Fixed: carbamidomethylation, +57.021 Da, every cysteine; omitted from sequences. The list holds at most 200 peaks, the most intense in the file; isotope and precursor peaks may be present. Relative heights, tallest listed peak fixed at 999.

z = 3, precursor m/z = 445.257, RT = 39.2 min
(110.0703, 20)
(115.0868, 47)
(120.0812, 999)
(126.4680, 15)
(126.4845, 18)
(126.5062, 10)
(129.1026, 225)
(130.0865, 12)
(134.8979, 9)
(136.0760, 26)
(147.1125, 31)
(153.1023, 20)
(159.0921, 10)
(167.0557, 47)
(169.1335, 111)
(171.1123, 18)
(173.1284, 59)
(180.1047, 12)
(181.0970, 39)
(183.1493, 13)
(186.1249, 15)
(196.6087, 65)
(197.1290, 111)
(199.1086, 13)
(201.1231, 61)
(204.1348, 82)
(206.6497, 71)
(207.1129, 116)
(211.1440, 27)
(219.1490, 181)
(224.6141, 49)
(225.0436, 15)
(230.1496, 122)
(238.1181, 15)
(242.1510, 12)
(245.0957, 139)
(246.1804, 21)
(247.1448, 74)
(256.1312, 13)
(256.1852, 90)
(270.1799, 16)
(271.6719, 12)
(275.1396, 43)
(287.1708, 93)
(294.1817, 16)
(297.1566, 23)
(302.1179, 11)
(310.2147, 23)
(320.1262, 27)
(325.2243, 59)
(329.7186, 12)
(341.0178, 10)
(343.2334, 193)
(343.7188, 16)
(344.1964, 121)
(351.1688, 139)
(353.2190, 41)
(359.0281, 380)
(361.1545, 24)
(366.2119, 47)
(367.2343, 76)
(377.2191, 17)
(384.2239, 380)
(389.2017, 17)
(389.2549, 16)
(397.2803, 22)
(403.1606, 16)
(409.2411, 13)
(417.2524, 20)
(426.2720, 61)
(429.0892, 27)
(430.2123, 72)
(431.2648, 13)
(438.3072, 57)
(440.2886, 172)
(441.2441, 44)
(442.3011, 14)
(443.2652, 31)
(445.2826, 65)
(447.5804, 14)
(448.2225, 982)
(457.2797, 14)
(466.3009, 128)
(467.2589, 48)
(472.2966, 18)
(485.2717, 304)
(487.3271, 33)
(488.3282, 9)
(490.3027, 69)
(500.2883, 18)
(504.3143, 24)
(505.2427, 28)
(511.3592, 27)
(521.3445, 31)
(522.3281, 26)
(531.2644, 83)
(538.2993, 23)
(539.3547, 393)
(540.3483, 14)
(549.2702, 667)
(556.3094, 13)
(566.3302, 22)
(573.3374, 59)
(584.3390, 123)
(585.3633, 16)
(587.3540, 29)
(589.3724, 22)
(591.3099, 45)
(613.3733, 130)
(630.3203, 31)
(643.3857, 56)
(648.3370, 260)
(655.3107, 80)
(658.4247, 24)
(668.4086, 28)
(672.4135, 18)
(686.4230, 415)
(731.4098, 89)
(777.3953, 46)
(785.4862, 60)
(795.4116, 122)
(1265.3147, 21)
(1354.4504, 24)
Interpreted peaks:
- Imm-F, 120.0812
- y1-18, 129.1026
- y1-17, 130.0865
- y1, 147.1125
- internal PV-28, 169.1335
- internal TP-28, 171.1123
- internal VT-28, 173.1284
- internal TP-18, 181.0970
- internal IP-28, 183.1493
- y2-18, 186.1249
- internal PV, 197.1290
- internal TP, 199.1086
- internal VT, 201.1231
- y2, 204.1348
- internal IP, 211.1440
- internal VF-28, 219.1490
- y4^2+, 224.6141
- b2, 230.1496
- internal PM[+15.9949], 245.0957
- internal VF, 247.1448
- b5^2+, 270.1799
- y5^2+, 275.1396
- y3-64, 287.1708
- internal PM[+15.9949]G, 302.1179
- internal IPV, 310.2147
- b3-18, 325.2243
- b3, 343.2334
- b6^2+, 343.7188
- internal PVF, 344.1964
- y3, 351.1688
- y4-64, 384.2239
- y7-18^2+, 389.2017
- y4-18, 430.2123
- internal KIPV, 438.3072
- b4, 440.2886
- internal PVFV, 443.2652
- y4, 448.2225
- internal IPVF, 457.2797
- y5-64, 485.2717
- a5, 511.3592
- b5-18, 521.3445
- b5-17, 522.3281
- y5-18, 531.2644
- b5, 539.3547
- y5, 549.2702
- y6-64, 584.3390
- y6-18, 630.3203
- y6, 648.3370
- a6, 658.4247
- b6-18, 668.4086
- b6, 686.4230
- y7-64, 731.4098
- y7-18, 777.3953
- b7, 785.4862
- y7, 795.4116
Suggested sequence: TKIPVFVTPM[+15.9949]GK, almost certain
Formula: C62H104N14O16S
Monoisotopic mass: 1332.7475 Da
Protein: Pyruvate decarboxylase (SMACR_03488, A0A8S8ZJ11)
Organism: Sordaria macrospora
Residues the ladder does not order: T1-K2

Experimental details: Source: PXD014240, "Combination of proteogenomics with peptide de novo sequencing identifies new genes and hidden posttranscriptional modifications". Material from Sordaria macrospora was analysed. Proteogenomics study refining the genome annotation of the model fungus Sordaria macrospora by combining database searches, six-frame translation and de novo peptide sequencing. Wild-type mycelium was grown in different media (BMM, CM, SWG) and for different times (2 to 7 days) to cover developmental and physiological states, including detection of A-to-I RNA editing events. Sample conditions: strain: R19027 (wild type); genotype: wild type; genome: PRJNA391581; material: mycelium; time: 7 days; medium: BMM liquid medium; method: trypsin digestion, pH 8. Protease for the digest: trypsin.